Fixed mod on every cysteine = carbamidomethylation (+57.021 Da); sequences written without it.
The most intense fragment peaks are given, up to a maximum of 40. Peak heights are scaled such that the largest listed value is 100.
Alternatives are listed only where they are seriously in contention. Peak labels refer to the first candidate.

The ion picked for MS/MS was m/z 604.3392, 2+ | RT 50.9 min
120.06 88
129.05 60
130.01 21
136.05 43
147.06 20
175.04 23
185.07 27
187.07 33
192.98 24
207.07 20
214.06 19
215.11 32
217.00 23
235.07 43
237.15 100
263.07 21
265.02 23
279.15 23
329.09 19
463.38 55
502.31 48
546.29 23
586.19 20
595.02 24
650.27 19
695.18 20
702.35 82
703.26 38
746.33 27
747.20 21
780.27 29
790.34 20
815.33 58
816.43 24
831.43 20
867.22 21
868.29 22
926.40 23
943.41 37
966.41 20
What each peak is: 147.06 = y1 +K, 502.31 = y5, 702.35 = y7 +SL, 815.33 = y8 +I, 943.41 = y9 +Q, 265.02 = b2 +TY, 129.05 = y1-H2O, 329.09 = y3-NH3, 926.40 = y9-NH3, 746.33 = b7-NH3, 237.15 = a2, 136.05 = Y immonium, 703.26 = y7 isotope, 816.43 = y8 isotope
Match: TYQISLGVQAK - 99%
Modified residues: none
Elemental formula: C54H90N14O17
Error: +2.5 ppm
Matched intensity: 46%
From protein: Tropomyosin (A0A913X382)
Location: 64-74
Observed mass: 1206.664 Da

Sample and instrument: Sample organism: Exaiptasia diaphana. The sample: material: host tissue fraction (symbionts removed). Enzyme used for proteolysis: trypsin. Spectra were recorded on Orbitrap Fusion Lumos using HCD fragmentation. Fragment masses are of low resolution, good to about 0.5 m/z.